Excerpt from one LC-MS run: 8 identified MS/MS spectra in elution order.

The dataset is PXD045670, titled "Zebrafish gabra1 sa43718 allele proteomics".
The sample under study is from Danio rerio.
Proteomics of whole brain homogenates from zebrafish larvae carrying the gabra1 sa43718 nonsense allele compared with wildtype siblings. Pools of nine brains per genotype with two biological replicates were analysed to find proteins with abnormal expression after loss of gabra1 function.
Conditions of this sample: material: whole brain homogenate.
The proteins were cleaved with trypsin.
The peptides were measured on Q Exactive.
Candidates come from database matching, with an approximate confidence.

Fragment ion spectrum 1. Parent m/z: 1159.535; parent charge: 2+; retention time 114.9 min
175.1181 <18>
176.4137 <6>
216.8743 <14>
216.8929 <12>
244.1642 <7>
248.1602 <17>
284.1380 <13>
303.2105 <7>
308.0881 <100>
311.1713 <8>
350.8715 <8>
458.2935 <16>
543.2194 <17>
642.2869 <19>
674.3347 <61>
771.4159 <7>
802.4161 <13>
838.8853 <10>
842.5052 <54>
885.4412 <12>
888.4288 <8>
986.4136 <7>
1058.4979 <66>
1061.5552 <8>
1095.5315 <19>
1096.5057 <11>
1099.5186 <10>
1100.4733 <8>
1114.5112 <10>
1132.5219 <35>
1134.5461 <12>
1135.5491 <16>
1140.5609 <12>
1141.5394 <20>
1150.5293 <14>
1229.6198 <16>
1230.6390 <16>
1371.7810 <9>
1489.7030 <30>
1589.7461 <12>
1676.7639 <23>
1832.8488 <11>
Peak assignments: y_2 248.1602; y_6 674.3347; y_7 802.4161; y_15 1589.7461; y_16 1676.7639; y_16^2 838.8853; y_17^2 888.4288; y_18 1832.8488; y_20^2 1058.4979; b_5 543.2194; b_6 642.2869; p-H2O^2 1150.5293
Assignment: SDPWGVSSENGNNATKPAEETK
Conf.: strong
PTMs: none
Explained intensity: 34%
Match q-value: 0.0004
Protein: Uncharacterized protein isoform X1 (epn1b, A0AC58HZ89)
Measured neutral mass: 2317.055 Da

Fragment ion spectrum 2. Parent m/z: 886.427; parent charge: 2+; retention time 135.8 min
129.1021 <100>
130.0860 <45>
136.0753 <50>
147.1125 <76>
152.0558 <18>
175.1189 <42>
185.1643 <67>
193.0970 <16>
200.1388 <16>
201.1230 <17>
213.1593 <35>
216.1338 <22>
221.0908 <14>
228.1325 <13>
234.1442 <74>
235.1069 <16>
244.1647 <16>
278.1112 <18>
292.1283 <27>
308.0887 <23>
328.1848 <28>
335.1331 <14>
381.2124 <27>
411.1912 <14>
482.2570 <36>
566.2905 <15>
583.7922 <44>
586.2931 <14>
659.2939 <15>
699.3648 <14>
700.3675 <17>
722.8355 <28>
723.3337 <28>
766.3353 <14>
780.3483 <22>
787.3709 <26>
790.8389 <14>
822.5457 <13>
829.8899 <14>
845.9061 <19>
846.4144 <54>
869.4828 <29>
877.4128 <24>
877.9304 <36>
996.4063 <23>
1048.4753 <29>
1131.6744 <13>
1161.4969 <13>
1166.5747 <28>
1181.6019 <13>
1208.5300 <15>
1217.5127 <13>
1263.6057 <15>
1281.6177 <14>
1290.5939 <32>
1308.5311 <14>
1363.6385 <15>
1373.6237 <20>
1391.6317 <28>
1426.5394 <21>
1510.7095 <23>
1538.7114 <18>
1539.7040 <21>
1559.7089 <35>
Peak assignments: y_1 147.1125; y_2 234.1442; y_3 381.2124; y_4 482.2570; y_10 1166.5747; y_10^2 583.7922; y_11 1281.6177; y_12^2 722.8355; y_13 1559.7089; y_13^2 780.3483; y_14^2 829.8899; b_2 213.1593; b_3 328.1848; b_9 1048.4753; b_11 1290.5939; b_12 1391.6317; b_13 1538.7114; y_1-H2O 129.1021; y_1-NH3 130.0860; y_2-H2O 216.1338; y_11-H2O 1263.6057; b_12-H2O 1373.6237; a_2 185.1643; a_12 1363.6385; a_13 1510.7095; p-H2O^2 877.4128; internal-FS 235.1069; imm. Y 136.0753; y_12^2 13C 723.3337; b_13 13C 1539.7040
Assignment: IVDYDGNRDLETFSK
Conf.: very strong
PTMs: none
Explained intensity: 61%
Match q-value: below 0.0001
Protein: Protein disulfide-isomerase A2 isoform X1 (pdia2, A0AC58HIL2)
Measured neutral mass: 1770.839 Da

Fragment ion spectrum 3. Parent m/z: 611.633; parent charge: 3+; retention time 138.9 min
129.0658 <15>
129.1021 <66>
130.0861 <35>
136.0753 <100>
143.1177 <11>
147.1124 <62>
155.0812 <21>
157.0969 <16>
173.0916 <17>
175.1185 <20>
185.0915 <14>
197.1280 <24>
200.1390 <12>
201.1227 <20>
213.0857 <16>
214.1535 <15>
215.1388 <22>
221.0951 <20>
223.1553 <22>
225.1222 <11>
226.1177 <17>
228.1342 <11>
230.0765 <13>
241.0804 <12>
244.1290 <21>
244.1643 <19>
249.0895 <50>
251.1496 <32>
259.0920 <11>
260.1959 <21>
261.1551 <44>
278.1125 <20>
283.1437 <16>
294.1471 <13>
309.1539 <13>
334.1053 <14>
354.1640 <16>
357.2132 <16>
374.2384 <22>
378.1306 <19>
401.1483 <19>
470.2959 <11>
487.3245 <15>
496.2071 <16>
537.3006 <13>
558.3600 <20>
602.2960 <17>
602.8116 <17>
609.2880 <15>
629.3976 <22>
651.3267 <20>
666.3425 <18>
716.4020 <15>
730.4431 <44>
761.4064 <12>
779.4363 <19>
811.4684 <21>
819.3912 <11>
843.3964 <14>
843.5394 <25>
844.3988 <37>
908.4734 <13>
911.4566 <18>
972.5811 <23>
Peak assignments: y_1 147.1124; y_2 260.1959; y_4 537.3006; y_5 666.3425; y_6 779.4363; y_7 908.4734; y_10^2 651.3267; y_1-H2O 129.1021; y_1-NH3 130.0861; y_6-H2O 761.4064; b_4-H2O 401.1483; a_2 173.0916; a_3 244.1290; imm. Y 136.0753
Assignment: EAAM[Oxidation]LHQQELENYIK
Conf.: very strong
PTMs: oxidation on M4
Explained intensity: 31%
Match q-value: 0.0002
Protein: Small ribosomal subunit protein mS26 (mrps26, Q6DH29)
Measured neutral mass: 1831.877 Da

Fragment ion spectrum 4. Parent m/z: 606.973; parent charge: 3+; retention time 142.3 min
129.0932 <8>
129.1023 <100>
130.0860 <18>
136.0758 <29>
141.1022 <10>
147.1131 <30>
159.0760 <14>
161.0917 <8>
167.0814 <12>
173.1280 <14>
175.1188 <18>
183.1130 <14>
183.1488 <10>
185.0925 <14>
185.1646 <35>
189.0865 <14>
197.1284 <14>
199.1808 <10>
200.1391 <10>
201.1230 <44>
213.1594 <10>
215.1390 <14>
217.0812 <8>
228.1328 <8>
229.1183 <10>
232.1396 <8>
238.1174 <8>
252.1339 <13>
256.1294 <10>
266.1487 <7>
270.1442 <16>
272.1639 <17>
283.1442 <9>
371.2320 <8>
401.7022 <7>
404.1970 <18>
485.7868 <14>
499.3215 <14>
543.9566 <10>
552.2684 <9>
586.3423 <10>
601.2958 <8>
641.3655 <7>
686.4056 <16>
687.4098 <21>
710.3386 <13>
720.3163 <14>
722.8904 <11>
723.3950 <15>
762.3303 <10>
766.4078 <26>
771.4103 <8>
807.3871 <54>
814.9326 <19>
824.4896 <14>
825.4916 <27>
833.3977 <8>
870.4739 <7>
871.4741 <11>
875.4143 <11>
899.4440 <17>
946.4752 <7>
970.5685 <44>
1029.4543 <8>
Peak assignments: y_1 147.1131; y_4 552.2684; y_6 710.3386; y_7 807.3871; y_7^2 404.1970; b_7 641.3655; b_9 899.4440; y_1-H2O 129.1023; y_1-NH3 130.0860; b_3-NH3 256.1294; p-NH3^3 601.2958
Assignment: SKGPATVEELPSAFEEK
Conf.: strong
PTMs: none
Explained intensity: 28%
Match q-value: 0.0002
Protein: GAIP c-terminus interacting protein 1 (gipc1, Q6B337)
Measured neutral mass: 1817.897 Da

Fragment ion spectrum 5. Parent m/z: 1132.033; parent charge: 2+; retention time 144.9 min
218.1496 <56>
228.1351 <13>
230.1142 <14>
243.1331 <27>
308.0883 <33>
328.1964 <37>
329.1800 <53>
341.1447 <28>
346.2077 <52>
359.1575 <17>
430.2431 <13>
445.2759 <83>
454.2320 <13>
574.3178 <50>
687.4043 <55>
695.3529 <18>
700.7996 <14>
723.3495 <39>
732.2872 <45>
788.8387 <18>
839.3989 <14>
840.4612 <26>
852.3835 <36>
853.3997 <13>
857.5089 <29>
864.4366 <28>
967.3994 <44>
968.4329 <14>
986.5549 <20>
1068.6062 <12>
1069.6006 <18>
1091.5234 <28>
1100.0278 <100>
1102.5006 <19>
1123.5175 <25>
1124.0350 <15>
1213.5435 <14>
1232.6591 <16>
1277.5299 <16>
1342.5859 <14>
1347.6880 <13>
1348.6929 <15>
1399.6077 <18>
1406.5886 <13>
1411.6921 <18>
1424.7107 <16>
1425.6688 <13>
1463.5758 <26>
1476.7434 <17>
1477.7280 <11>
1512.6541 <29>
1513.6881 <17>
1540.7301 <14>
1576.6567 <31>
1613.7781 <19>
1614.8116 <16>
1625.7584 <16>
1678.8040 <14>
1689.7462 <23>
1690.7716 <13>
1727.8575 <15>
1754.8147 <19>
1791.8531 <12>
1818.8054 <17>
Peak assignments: y_2 218.1496; y_3 346.2077; y_4 445.2759; y_5 574.3178; y_6 687.4043; y_8 857.5089; y_9 986.5549; y_12 1411.6921; y_13 1540.7301; y_14^2 839.3989; y_15 1791.8531; b_3 230.1142; b_4 359.1575; b_7 723.3495; b_8 852.3835; b_9 967.3994; b_11 1277.5299; b_13 1463.5758; b_13^2 732.2872; b_14 1576.6567; b_14^2 788.8387; b_15 1689.7462; b_16 1818.8054; y_3-H2O 328.1964; y_3-NH3 329.1800; y_11-CH4SO 1232.6591; y_12-CH4SO 1347.6880; y_14-CH4SO 1613.7781; b_4-H2O 341.1447; b_5-H2O 454.2320; b_14-CH4SO 1512.6541; b_15-CH4SO 1625.7584; a_7 695.3529; p-CH4SO^2 1100.0278; p-NH3^2 1123.5175; internal-LN 228.1351; internal-EL 243.1331; y_12-CH4SO 13C 1348.6929
Assignment: GATELNHEDYM[Oxidation]EGILEVQAK
Conf.: very strong
PTMs: oxidation on M11
Explained intensity: 72%
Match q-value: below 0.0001
Protein: 26S proteasome regulatory subunit 6A isoform X1 (psmc3, A0A0R4ILA8)
Measured neutral mass: 2262.051 Da

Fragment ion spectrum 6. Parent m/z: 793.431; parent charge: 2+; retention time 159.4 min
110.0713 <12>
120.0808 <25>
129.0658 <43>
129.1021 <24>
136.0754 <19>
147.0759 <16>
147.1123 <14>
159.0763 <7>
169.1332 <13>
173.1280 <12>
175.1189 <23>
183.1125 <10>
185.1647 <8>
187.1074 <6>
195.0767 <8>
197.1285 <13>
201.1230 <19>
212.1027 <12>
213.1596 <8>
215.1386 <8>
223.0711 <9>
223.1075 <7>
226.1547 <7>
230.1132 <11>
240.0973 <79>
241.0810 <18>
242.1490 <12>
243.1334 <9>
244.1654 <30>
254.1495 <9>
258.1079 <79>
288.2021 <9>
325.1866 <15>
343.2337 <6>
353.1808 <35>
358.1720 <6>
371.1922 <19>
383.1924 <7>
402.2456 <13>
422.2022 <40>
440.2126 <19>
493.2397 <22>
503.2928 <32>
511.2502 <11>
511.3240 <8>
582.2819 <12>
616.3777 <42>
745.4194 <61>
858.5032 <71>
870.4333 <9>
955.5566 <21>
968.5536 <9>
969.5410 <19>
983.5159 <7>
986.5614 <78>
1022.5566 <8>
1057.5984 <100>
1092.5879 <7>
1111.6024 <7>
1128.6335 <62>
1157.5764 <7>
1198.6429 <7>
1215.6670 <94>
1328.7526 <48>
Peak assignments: y_1 175.1189; y_2 288.2021; y_3 402.2456; y_4 503.2928; y_5 616.3777; y_6 745.4194; y_7 858.5032; y_8 986.5614; y_9 1057.5984; y_10 1128.6335; y_11 1215.6670; y_12 1328.7526; b_2 258.1079; b_3 371.1922; y_8-H2O 968.5536; y_8-NH3 969.5410; y_10-NH3 1111.6024; y_11-NH3 1198.6429; b_2-H2O 240.0973; b_2-NH3 241.0810; b_3-H2O 353.1808; b_4-H2O 440.2126; b_5-H2O 511.2502; b_6-H2O 582.2819; a_2 230.1132; internal-SA 159.0763; internal-LS-CO 173.1280; internal-LS-H2O 183.1125; internal-LT-H2O 197.1285; internal-LS 201.1230; internal-LT 215.1386; internal-QL 242.1490; internal-LE 243.1334; internal-SAAQ 358.1720
Assignment: EQLSAAQLELTNLR
Conf.: very strong
PTMs: none
Explained intensity: 71%
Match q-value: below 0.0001
Protein: Nucleoprotein TPR (tprb, Q5RI09)
Measured neutral mass: 1584.847 Da

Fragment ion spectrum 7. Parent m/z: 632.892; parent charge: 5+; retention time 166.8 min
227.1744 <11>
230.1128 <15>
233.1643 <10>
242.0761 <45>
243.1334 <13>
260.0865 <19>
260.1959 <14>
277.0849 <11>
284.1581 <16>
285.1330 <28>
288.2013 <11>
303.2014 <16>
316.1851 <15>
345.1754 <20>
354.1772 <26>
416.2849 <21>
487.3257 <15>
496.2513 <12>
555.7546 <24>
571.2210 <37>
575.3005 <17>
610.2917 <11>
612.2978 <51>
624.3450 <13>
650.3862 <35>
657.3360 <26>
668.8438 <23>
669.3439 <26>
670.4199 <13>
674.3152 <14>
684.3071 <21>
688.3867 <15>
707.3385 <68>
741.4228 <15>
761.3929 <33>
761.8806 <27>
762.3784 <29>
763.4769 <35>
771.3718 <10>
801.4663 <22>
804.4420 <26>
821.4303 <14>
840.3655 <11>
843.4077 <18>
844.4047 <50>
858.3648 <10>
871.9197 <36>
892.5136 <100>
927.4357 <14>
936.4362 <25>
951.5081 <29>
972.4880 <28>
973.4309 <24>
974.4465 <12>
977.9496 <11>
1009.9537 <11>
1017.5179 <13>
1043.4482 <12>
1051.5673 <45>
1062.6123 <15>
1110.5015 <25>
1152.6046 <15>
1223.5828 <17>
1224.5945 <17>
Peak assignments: y_4 496.2513; y_5 610.2917; y_6 707.3385; y_6^2 354.1772; y_7 844.4047; y_8 973.4309; y_9 1110.5015; y_9^2 555.7546; y_10 1223.5828; y_10^2 612.2978; y_11^2 668.8438; y_12^2 761.8806; y_13^2 843.4077; y_14^2 871.9197; y_15^2 936.4362; y_16^2 1009.9537; b_2 285.1330; b_5 571.2210; b_6 684.3071; b_8 858.3648; b_10 1043.4482; y_6-H2O^2 345.1754; y_15-H2O^2 927.4357; b_8-H2O 840.3655; internal-IL 227.1744; internal-M[Oxidation]E 277.0849; y_11^2 13C 669.3439; y_12^2 13C 762.3784; y_10 13C 1224.5945
Assignment: FHNGDISSANVM[Oxidation]EGYWILHEHPNYTGR
Conf.: very strong
PTMs: oxidation on M12
Explained intensity: 48%
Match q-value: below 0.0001
Protein: Crygmx protein (crygmx, Q5XTN0)
Measured neutral mass: 3159.424 Da

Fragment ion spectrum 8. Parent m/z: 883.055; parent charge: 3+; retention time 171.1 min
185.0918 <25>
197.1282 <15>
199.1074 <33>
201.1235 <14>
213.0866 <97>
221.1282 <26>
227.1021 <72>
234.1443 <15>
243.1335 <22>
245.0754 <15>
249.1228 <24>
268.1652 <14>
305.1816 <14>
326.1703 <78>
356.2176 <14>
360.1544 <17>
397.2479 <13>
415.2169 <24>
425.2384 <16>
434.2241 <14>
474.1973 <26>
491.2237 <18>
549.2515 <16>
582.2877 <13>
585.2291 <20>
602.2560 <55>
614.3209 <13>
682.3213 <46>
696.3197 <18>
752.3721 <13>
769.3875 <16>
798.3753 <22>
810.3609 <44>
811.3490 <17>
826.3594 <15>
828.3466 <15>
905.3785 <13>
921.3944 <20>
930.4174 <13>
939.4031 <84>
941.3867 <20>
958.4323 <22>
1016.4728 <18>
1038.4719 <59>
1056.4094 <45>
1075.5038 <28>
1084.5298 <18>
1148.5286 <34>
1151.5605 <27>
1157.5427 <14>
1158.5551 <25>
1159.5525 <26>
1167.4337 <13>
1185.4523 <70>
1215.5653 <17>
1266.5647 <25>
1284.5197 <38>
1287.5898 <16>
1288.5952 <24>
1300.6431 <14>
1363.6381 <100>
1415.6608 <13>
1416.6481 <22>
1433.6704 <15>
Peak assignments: y_2 234.1443; y_3 305.1816; y_4 434.2241; y_5 549.2515; y_6 696.3197; y_7 810.3609; y_8 939.4031; y_9 1038.4719; y_10 1151.5605; y_12 1363.6381; y_12^2 682.3213; b_3 268.1652; b_7 582.2877; b_9 826.3594; b_10 941.3867; b_11 1056.4094; b_12 1185.4523; b_13 1284.5197; y_8-H2O 921.3944; b_12-H2O 1167.4337; internal-PD-CO 185.0918; internal-PV 197.1282; internal-PD 213.0866; internal-ED 245.0754; internal-EVP 326.1703; internal-VPDL 425.2384
Assignment: APVAGGEEDDDEVPDLVENFDEASK
Conf.: very strong
PTMs: none
Explained intensity: 53%
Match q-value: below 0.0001
Protein: Transcription factor BTF3 (btf3, Q08C78)
Measured neutral mass: 2646.143 Da